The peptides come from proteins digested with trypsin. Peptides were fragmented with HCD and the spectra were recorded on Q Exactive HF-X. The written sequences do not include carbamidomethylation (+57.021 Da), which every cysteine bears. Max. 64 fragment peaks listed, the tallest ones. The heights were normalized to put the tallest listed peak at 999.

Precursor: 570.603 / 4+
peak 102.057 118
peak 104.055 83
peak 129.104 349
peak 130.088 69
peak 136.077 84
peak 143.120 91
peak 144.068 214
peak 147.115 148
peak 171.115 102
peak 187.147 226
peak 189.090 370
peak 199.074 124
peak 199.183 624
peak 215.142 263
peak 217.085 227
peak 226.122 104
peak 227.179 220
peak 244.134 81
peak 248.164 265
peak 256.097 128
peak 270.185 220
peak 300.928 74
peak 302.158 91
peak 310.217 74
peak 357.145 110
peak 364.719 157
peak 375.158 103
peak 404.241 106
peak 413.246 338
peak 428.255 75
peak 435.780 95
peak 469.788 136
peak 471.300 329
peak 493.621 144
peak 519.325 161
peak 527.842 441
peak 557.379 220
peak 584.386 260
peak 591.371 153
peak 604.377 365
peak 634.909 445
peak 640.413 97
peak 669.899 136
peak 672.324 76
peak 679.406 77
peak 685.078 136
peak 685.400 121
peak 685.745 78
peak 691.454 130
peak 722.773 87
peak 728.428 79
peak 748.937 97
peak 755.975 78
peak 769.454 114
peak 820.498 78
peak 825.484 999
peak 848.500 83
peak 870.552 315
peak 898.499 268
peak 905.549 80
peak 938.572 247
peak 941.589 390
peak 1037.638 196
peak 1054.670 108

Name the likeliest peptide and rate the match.
  LLDKAVEELTLIAGQKPVITK (0.99)

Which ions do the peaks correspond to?
147.115: y1 +K
248.164: y2 +T
557.379: y5 +PVI
870.552: y8 +GQK
435.780: y8++
941.589: y9 +A
471.300: y9++
1054.670: y10 +I
527.842: y10++
584.386: y11++ +L
634.909: y12++ +T
691.454: y13++ +L
755.975: y14++ +E
820.498: y15++ +E
905.549: y17++ +AV
685.078: y19+++ +DK
722.773: y20+++ +L
227.179: b2 +LL
640.413: b6
769.454: b7 +E
898.499: b8 +E
129.104: y1-H2O
130.088: y1-NH3
270.185: y5-H2O++
519.325: y10-NH3++
199.183: a2
143.120: int(AV-CO)
171.115: int(AV)
187.147: int(LT-CO)
215.142: int(LT)
244.134: int(DK)
310.217: int(PVI)
428.255: int(LDKA)
102.057: imm. E

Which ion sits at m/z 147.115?
m/z 147.115 corresponds to y1, i.e. the last residue (K), charge 1+.

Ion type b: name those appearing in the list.
b2, b6, b7 and b8.

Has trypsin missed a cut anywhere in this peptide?
Cleavage did not occur after K4; the total is 1.